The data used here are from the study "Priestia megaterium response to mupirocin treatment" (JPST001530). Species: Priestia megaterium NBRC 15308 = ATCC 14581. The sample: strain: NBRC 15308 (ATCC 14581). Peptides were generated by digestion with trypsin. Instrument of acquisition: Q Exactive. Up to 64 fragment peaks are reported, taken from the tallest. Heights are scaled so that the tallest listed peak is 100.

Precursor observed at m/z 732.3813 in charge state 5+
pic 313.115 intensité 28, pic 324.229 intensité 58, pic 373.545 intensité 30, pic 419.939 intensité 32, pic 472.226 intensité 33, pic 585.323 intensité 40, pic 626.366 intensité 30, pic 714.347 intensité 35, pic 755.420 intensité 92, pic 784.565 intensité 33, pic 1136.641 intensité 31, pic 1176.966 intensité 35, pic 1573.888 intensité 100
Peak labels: y4 at 472.226 | y5 +L at 585.323 | y7 +GI at 755.420 | y11 at 1136.641 | y15 at 1573.888 | internal PIL at 324.229
Rank 1: DLQGGTFTITNGGVFGSLMSTPILNGPQVGILGMHK
Posterior probability: 60%